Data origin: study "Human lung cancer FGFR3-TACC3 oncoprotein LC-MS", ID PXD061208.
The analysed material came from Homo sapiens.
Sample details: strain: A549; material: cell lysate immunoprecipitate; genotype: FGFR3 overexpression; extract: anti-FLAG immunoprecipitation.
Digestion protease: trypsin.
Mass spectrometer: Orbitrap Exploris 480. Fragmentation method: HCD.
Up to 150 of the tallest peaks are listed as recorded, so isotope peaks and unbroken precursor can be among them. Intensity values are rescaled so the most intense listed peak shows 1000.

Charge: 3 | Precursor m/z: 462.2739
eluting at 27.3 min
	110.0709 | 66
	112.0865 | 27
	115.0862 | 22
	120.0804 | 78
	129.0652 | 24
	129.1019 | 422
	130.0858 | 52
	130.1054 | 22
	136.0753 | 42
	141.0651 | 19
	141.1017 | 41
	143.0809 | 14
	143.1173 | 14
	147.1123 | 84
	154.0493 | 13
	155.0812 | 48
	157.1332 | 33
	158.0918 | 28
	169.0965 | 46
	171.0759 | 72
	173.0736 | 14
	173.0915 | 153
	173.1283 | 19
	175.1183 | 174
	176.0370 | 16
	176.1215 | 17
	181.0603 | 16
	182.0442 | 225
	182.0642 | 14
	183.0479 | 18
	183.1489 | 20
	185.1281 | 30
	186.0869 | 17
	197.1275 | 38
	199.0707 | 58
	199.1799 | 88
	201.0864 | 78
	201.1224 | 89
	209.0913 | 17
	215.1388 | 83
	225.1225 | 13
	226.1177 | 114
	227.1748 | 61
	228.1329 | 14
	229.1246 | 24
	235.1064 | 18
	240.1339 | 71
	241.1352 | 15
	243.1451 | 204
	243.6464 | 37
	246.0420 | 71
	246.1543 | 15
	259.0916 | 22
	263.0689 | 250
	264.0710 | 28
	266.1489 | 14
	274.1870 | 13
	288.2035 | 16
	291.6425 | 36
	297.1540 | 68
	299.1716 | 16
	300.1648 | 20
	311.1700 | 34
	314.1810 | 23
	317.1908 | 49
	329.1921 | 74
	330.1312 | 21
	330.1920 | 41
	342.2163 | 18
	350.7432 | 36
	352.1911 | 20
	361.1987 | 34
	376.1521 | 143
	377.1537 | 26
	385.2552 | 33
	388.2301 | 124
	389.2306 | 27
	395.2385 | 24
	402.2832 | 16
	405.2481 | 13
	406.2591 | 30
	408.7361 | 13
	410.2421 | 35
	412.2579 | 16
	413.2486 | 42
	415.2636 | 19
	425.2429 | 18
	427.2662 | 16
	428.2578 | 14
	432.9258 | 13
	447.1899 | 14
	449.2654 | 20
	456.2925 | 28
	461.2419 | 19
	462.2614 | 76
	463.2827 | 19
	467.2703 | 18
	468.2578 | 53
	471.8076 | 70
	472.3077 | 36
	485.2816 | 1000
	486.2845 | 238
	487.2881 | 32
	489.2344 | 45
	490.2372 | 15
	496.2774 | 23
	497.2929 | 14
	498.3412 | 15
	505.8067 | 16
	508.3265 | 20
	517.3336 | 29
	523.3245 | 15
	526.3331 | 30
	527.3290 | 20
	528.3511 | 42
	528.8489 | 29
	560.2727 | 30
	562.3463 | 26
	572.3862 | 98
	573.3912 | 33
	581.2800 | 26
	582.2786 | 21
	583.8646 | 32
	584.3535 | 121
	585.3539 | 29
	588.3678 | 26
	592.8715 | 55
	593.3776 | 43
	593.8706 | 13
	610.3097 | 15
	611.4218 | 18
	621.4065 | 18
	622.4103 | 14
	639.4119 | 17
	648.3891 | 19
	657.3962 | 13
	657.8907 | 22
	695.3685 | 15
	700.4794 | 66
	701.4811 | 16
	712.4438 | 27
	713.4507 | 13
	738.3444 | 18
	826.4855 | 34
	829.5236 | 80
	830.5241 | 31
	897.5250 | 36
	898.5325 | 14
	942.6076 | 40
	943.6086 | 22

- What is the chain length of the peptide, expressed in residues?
  12 residues.

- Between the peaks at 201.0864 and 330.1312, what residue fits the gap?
  A gap of 129.0448 fits glutamate (E), residue mass 129.0426.

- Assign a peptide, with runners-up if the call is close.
  AEEILEKGLKVR (99%)

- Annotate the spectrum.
  175.1183  y1
274.1870  y2
402.2832  y3
572.3862  y5
700.4794  y6
350.7432  y6++
829.5236  y7
415.2636  y7++
942.6076  y8
471.8076  y8++
528.3511  y9++
592.8715  y10++
657.3962  y11++
201.0864  b2
330.1312  b3
158.0918  y1-NH3
385.2552  y3-NH3
498.3412  y4-NH3
406.2591  y7-H2O++
583.8646  y10-H2O++
584.3535  y10-NH3++
648.3891  y11-H2O++
173.0915  a2
112.0865  immonium R-NH3
176.1215  y1 isotope
472.3077  y8++ isotope
528.8489  y9++ isotope
573.3912  y5 isotope
593.3776  y10++ isotope
701.4811  y6 isotope
830.5241  y7 isotope
943.6086  y8 isotope
Likely co-fragmented peptide: DM(ox)LLANKVPAAAR, 3+, precursor 462.59. Ions: y2 246.1543, b2 263.0689, y3 317.1908, b3 376.1521, y4 388.2301, y5 485.2816, b4 489.2344, b5 560.2727, y7 712.4438, y8 826.4855, y9 897.5250